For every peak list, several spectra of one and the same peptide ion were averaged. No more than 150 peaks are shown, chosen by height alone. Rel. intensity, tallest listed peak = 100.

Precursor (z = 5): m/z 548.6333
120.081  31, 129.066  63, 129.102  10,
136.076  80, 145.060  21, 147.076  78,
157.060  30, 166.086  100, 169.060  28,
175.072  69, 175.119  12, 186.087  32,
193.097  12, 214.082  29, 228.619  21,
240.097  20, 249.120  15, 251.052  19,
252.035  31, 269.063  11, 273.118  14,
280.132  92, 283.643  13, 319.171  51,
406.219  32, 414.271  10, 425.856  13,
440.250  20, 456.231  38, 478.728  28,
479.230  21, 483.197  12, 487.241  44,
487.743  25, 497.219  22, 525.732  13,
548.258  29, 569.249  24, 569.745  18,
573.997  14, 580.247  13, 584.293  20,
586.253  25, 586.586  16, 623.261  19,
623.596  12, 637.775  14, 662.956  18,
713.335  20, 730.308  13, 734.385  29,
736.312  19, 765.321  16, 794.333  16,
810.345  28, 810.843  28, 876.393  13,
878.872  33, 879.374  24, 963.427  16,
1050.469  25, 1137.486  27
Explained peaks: 136.08 [imm Y], 145.06 [int(SG)], 147.08 [a2], 157.06 [b2-H2O], 175.07 [b2], 175.12 [y1], 186.09 [int(GQ)], 214.08 [b3-H2O], 228.62 [y4 2+], 273.12 [int(SGQ)], 283.64 [y5-H2O 2+], 319.17 [y3], 456.23 [y4], 525.73 [y9 2+], 569.25 [y10 2+], 569.75 [y10 2+ isotope], 580.25 [b12-H2O 2+], 584.29 [y5], 586.25 [y17 3+], 586.59 [y17 3+ isotope], 637.78 [y11 2+], 713.34 [y6], 810.35 [y16 2+], 810.84 [y16 2+ isotope], 876.39 [y7], 878.87 [y17 2+], 879.37 [y17 2+ isotope], 963.43 [y8], 1050.47 [y9], 1137.49 [y10]
Ranking: {"SSGQSSGYTQHGSGSGHSSSYEQHGSR": "firm"}
Theoretical neutral mass: 2738.1301 Da; Bond coverage: 13 of 26; Protein match: Hornerin (HRNR, Q86YZ3); Position in protein: 937-963; Order not shown by the fragments: G3-Q10, G12-G16, G25-S26

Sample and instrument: Taxonomy: Homo sapiens. Fragmentation used: HCD.